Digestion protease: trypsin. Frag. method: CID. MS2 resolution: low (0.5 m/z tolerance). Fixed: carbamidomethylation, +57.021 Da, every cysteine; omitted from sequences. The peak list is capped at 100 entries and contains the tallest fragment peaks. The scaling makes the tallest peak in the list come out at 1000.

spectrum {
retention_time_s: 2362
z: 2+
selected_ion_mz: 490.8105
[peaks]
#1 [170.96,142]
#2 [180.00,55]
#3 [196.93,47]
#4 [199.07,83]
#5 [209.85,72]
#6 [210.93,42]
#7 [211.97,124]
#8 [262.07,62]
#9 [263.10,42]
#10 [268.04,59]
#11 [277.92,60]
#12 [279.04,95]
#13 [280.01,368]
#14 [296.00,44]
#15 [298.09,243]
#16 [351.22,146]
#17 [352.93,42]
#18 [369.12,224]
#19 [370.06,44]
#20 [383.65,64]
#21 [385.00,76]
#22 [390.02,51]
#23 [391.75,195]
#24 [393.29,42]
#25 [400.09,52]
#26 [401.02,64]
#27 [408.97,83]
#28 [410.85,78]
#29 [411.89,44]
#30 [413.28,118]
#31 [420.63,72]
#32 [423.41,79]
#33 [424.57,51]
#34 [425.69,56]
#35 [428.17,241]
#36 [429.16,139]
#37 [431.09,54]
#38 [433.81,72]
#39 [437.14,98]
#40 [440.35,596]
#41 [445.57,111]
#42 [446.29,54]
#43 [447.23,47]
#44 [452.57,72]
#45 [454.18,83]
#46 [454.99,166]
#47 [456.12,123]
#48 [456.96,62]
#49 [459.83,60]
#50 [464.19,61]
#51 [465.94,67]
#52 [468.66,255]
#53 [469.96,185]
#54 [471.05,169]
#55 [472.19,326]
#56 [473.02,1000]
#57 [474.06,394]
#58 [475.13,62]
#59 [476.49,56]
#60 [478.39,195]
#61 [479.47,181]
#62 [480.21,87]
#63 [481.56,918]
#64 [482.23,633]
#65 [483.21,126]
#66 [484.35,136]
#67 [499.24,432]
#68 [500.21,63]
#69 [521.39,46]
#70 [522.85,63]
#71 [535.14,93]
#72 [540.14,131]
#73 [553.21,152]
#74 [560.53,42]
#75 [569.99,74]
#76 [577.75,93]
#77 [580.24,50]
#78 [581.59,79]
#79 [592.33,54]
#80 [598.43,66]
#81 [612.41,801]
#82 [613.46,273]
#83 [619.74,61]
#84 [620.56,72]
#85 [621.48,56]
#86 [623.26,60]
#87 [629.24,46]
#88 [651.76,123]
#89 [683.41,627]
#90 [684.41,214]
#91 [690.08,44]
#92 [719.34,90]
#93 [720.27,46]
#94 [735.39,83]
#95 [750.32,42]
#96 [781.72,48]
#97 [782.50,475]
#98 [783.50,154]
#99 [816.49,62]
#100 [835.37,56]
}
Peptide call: TPVALAPIAK - 99%
PTMs: none
Elemental formula: C46H81N11O12
Calculated monoisotopic mass: 979.6066 Da
Precursor mass error: -0.2 ppm
Explained intensity: 45%
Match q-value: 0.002
Order not fixed by the main ion series: P7-K10
Marked peaks:
prec-H2O++: 481.56
y6: 612.41
y7: 683.41
y9++: 440.35
y8: 782.50
y5: 499.24
b3-H2O: 280.01
y6 isotope: 613.46
b3: 298.09
y4: 428.17
b4: 369.12
y7 isotope: 684.41
y8++: 391.75
y8 isotope: 783.50
b6: 553.21
b4-H2O: 351.22
a2: 170.96
a8: 735.39
b2: 199.07
y5 isotope: 500.21
b9-H2O: 816.49
b5-H2O: 464.19
b4 isotope: 370.06